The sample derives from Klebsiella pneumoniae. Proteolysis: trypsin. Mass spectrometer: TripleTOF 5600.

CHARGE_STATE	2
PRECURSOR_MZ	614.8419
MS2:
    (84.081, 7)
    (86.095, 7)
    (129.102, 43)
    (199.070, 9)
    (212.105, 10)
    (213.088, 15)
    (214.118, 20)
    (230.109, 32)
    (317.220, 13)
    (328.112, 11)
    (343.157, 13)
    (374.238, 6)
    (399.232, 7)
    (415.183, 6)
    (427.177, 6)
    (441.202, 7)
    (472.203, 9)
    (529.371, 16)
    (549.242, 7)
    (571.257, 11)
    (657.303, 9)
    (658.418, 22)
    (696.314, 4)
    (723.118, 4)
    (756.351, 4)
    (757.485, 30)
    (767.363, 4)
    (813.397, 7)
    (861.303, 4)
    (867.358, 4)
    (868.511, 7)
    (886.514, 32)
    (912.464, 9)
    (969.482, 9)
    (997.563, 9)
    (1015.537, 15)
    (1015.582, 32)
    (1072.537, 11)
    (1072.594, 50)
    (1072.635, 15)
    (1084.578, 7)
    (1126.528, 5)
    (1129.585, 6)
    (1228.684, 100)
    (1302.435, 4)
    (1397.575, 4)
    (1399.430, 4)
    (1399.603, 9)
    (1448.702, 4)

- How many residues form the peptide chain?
  Number of residues: 11.

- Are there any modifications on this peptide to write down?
  Yes. Reportable: carbamidomethylation on the N-terminus.

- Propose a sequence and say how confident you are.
  - (cam)-VGEEVEIVGIK (high, 85%)
- none of these (very low, 15%)

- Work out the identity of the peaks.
  y3 317.220
y5 529.371
y6 658.418
y7 757.485
y8 886.514
y9 1015.582
y10 1072.594
b2 214.118
b3 343.157
b4 472.203
b7 813.397
b8 912.464
b9 969.482
y8-H2O 868.511
y9-H2O 997.563
a1 129.102
parent 1228.684
int GEEV 415.183
imm. K-NH3 84.081
imm. L/I 86.095

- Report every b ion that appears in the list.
  b2, b3, b4, b7, b8 and b9.

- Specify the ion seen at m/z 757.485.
  m/z 757.485 is due to y7, that is, the last 7 residues (VEIVGIK), charge 1+.

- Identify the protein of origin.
  Elongation factor Tu (tufA, A6TEX7), residues 239 to 249.